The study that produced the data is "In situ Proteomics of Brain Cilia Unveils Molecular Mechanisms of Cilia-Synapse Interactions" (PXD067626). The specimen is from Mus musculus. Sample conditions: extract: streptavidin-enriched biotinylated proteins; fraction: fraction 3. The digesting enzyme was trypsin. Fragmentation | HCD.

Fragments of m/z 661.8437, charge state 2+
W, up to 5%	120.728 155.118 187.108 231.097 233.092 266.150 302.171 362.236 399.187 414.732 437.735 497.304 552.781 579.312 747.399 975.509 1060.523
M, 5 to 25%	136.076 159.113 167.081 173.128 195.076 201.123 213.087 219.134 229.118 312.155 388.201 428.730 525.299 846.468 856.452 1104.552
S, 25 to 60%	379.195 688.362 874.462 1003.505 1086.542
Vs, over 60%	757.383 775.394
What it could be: {"[TMTpro]-GYYSVETVT": "99%"}
PTMs: a TMTpro tag on the N-terminus | Molecular formula: C54[13C]7H92N10[15N]2O20 | Calculated mass: 1321.6726 Da | Observed mass: 1321.673 Da
Assigned peaks: 775.394 = b(4); 757.383 = b(4)-H2O; 1086.542 = b(7)-H2O; 874.462 = b(5); 688.362 = b(3); 1003.505 = b(6); 525.299 = b(2); 213.087 = int. ET-H2O; 856.452 = b(5)-H2O; 1104.552 = b(7); 201.123 = y(2)-H2O; 136.076 = Imm-Y; 846.468 = a(5); 219.134 = y(2); 159.113 = int. SV-CO; 229.118 = int. VE; 747.399 = a(4); 187.108 = int. SV; 302.171 = y(3)-H2O; 362.236 = b(1); 231.097 = int. ET; 975.509 = a(6); 497.304 = a(2)